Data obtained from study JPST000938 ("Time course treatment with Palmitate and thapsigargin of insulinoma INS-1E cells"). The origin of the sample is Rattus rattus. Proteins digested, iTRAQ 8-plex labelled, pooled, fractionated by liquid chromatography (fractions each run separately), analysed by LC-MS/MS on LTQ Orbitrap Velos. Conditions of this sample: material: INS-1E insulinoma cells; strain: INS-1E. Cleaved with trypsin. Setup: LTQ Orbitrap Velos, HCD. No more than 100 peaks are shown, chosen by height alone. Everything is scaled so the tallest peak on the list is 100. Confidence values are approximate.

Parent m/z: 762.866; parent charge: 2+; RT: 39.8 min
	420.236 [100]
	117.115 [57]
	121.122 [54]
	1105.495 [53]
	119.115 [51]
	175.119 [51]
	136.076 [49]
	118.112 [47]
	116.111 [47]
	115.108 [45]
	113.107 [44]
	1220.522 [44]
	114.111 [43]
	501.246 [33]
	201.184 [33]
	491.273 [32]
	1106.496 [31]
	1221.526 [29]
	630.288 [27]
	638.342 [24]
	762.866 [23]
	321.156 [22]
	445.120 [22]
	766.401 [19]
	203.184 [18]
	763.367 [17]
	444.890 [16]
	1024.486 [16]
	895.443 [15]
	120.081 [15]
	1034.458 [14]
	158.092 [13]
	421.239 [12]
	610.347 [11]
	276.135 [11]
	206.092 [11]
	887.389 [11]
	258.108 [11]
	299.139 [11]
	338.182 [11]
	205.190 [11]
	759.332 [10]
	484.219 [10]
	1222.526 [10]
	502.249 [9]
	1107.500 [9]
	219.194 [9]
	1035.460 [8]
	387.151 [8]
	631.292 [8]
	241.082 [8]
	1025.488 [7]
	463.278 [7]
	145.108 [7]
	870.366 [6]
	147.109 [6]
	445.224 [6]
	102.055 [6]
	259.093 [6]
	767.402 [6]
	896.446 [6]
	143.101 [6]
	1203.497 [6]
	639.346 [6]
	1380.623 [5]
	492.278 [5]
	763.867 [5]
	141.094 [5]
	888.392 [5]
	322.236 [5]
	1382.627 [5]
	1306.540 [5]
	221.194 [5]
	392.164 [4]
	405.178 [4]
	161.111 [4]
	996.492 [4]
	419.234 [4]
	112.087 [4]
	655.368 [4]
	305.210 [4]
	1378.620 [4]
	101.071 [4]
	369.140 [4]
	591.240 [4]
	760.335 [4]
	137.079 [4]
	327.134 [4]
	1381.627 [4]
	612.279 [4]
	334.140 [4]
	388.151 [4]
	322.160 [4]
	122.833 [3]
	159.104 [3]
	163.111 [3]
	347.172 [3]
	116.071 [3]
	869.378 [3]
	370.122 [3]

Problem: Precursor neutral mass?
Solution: The m/z less the proton mass (1.00728), all multiplied by 2, is 1523.717 Da.

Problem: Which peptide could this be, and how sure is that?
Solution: [+304.2054]-DAFQEEYYR - high

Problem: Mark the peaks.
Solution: 101.071: imm(Q), 102.055: imm(E), 112.087: imm(R-17), 113.107: tag reporter, 114.111: tag reporter, 115.108: tag reporter, 116.111: tag reporter, 117.115: tag reporter, 118.112: tag reporter, 119.115: tag reporter, 121.122: tag reporter, 136.076: imm(Y), 137.079: imm(Y) 13C, 158.092: y1-17, 175.119: y1, 241.082: int EE-18, 258.108: int QE, 259.093: int EE, 276.135: int FQ, 299.139: int YY-28, 305.210: whole tag, 321.156: y2-17, 322.160: y2-17 13C, 327.134: int YY, 338.182: y2, 347.172: int AFQ, 369.140: int QEE-18, 387.151: int QEE, 388.151: int QEE 13C, 405.178: int FQE, 420.236: b1, 421.239: b1 13C, 463.278: a2, 484.219: y3-17, 491.273: b2, 492.278: b2 13C, 501.246: y3, 502.249: y3 13C, 610.347: a3, 612.279: y4-18, 630.288: y4, 631.292: y4 13C, 638.342: b3, 639.346: b3 13C, 759.332: y5, 760.335: y5 13C, 762.866: precursor(2+), 763.367: precursor(2+) 13C, 763.867: precursor(2+) 13C2, 766.401: b4, 767.402: b4 13C, 869.378: y6-18, 870.366: y6-17, 887.389: y6, 888.392: y6 13C, 895.443: b5, 896.446: b5 13C, 996.492: a6, 1024.486: b6, 1025.488: b6 13C, 1034.458: y7, 1035.460: y7 13C, 1105.495: y8, 1106.496: y8 13C, 1107.500: y8 13C2

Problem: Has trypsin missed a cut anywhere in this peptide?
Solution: No site was missed.